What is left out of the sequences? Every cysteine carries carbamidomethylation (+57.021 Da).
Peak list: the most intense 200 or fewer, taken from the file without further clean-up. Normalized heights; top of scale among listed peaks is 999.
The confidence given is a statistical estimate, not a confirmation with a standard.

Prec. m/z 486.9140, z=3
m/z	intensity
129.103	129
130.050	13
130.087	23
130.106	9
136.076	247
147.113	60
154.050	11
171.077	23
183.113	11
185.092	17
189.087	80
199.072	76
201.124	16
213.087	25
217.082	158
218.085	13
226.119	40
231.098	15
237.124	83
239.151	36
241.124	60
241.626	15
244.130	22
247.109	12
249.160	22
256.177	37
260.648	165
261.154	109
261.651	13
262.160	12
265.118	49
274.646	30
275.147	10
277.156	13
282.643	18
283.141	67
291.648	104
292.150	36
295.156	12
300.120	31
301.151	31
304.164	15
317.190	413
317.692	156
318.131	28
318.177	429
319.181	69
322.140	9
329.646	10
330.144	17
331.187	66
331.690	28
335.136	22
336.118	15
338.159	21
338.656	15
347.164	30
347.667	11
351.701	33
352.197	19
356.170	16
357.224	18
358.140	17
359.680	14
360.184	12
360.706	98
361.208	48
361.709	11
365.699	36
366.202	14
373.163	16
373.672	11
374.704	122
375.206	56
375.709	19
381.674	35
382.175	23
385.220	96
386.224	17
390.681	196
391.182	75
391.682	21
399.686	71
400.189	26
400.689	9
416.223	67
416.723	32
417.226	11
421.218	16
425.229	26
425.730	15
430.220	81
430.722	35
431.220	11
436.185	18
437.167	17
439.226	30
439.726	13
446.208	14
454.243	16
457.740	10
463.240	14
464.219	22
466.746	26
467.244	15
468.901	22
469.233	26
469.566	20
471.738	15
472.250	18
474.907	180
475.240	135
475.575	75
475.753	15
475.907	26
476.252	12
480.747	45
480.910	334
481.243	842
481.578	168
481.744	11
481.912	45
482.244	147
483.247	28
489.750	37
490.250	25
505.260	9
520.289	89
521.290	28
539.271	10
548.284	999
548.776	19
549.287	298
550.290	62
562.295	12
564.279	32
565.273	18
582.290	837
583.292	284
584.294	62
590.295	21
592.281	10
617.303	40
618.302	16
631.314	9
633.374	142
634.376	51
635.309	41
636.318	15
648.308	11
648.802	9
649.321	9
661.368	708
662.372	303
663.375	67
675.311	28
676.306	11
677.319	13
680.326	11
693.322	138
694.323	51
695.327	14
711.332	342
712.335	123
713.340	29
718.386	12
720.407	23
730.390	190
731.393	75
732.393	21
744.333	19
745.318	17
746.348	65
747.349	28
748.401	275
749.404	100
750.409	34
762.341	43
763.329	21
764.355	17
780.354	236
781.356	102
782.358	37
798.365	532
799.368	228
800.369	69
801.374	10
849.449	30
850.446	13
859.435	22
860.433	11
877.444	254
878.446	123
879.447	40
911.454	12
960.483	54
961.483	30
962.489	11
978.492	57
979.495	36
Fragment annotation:
- 147.113: y1
- 261.154: y2
- 318.177: y3
- 481.243: y4
- 241.124: y4^2+
- 582.290: y5
- 291.648: y5^2+
- 711.332: y6
- 356.170: y6^2+
- 798.365: y7
- 399.686: y7^2+
- 911.454: y8
- 680.326: y11^2+
- 256.177: b2
- 385.220: b3
- 548.284: b4
- 274.646: b4^2+
- 661.368: b5
- 331.187: b5^2+
- 748.401: b6
- 374.704: b6^2+
- 877.444: b7
- 439.226: b7^2+
- 978.492: b8
- 489.750: b8^2+
- 129.103: y1-H2O
- 130.087: y1-NH3
- 244.130: y2-NH3
- 301.151: y3-NH3
- 464.219: y4-NH3
- 564.279: y5-H2O
- 282.643: y5-H2O^2+
- 693.322: y6-H2O
- 347.164: y6-H2O^2+
- 780.354: y7-H2O
- 390.681: y7-H2O^2+
- 239.151: b2-NH3
- 730.390: b6-H2O
- 365.699: b6-H2O^2+
- 859.435: b7-H2O
- 430.220: b7-H2O^2+
- 960.483: b8-H2O
- 480.747: b8-H2O^2+
- 357.224: a3
- 520.289: a4
- 633.374: a5
- 720.407: a6
- 849.449: a7
- 480.910: prec-H2O^3+
- 183.113: LS-H2O internal
- 189.087: SE-CO internal
- 199.072: SE-H2O internal
- 201.124: LS internal
- 213.087: ET-H2O internal
- 217.082: SE internal
- 231.098: ET internal
- 237.124: TY-CO internal
- 247.109: TY-H2O internal
- 249.160: YL-CO internal
- 265.118: TY internal
- 277.156: YL internal
- 300.120: SET-H2O internal
- 318.131: SET internal
- 322.140: TYG internal
- 335.136: YGN internal
- 436.185: TYGN internal
- 136.076: immonium Y
- 130.106: y1-H2O 13C
- 218.085: SE internal 13C
- 241.626: y4^2+ 13C
- 262.160: y2 13C
- 275.147: b4^2+ 13C
- 292.150: y5^2+ 13C
- 319.181: y3 13C
- 331.690: b5^2+ 13C
- 347.667: y6-H2O^2+ 13C
- 366.202: b6-H2O^2+ 13C
- 375.206: b6^2+ 13C
- 375.709: b6^2+ 13C2
- 386.224: b3 13C
- 391.182: y7-H2O^2+ 13C
- 391.682: y7-H2O^2+ 13C2
- 400.189: y7^2+ 13C
- 400.689: y7^2+ 13C2
- 430.722: b7-H2O^2+ 13C
- 431.220: b7-H2O^2+ 13C2
- 439.726: b7^2+ 13C
- 490.250: b8^2+ 13C
- 521.290: a4 13C
- 549.287: b4 13C
- 550.290: b4 13C2
- 583.292: y5 13C
- 584.294: y5 13C2
- 634.376: a5 13C
- 662.372: b5 13C
- 663.375: b5 13C2
- 694.323: y6-H2O 13C
- 695.327: y6-H2O 13C2
- 712.335: y6 13C
- 713.340: y6 13C2
- 731.393: b6-H2O 13C
- 732.393: b6-H2O 13C2
- 749.404: b6 13C
- 750.409: b6 13C2
- 781.356: y7-H2O 13C
- 782.358: y7-H2O 13C2
- 799.368: y7 13C
- 800.369: y7 13C2
- 801.374: y7 13C3
- 850.446: a7 13C
- 860.433: b7-H2O 13C
- 878.446: b7 13C
- 879.447: b7 13C2
- 961.483: b8-H2O 13C
- 962.489: b8-H2O 13C2
- 979.495: b8 13C
Best candidate: VREYLSETYGNK (firm, 99%)
Chemical formula: C64H99N17O22
Cleavages seen: 11 of 11
Source protein: Transcription factor EB (TFEB, P19484)
Position in protein: 92-103

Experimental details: The sample was taken from Homo sapiens. The peptides come from proteins digested with trypsin. Precursors were fragmented using HCD.